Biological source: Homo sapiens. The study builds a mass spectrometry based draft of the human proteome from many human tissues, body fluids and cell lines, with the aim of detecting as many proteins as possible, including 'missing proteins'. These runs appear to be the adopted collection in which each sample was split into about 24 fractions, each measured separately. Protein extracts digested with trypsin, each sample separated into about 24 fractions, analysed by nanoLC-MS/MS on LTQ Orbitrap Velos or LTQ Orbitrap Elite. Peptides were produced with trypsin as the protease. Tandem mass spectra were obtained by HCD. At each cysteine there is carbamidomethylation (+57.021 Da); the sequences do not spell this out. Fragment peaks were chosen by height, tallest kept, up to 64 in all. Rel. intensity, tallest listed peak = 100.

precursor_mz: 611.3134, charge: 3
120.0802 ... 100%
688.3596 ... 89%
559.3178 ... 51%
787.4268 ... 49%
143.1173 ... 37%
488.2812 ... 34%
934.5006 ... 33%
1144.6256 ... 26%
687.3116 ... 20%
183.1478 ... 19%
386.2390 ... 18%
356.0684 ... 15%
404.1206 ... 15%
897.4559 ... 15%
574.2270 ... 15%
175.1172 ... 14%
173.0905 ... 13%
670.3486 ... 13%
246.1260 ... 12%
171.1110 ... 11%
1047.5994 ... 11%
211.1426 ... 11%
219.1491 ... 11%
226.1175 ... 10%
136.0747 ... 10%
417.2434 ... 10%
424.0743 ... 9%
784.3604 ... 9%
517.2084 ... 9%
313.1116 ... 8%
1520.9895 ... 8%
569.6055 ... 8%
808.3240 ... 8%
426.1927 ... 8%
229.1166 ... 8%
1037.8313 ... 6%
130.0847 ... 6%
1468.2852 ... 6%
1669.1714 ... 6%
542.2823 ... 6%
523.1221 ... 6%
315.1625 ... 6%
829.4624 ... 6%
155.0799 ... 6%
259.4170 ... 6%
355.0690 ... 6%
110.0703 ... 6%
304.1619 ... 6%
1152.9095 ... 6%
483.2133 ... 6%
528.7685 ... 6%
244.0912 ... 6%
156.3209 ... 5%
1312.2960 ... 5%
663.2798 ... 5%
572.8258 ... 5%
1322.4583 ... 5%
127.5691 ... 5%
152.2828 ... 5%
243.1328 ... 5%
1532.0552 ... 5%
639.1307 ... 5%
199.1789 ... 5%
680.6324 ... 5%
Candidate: GIDQCIPLFVEAALER as its M+1 isotope
Estimated confidence: probable
Mods: only the fixed ones; Molecular formula: C81H131N21O25S; Bonds covered: 12 of 15; Species: Homo sapiens; Neutral mass: 1830.918 Da (M+1 peak)
Identified fragments: 120.0802 imm F; 688.3596 y6; 559.3178 y5; 787.4268 y7; 143.1173 a2; 488.2812 y4; 934.5006 y8; 1144.6256 y10; 687.3116 b6; 183.1478 internal IP-CO; 404.1206 internal DQC; 897.4559 b8; 574.2270 b5; 175.1172 y1; 670.3486 y6-H2O; 171.1110 b2; 1047.5994 y9; 211.1426 internal IP; 417.2434 y3; 784.3604 b7; 517.2084 internal IDQC; 229.1166 internal ID; 304.1619 y2; 244.0912 internal DQ; 572.8258 y10++; 243.1328 internal LE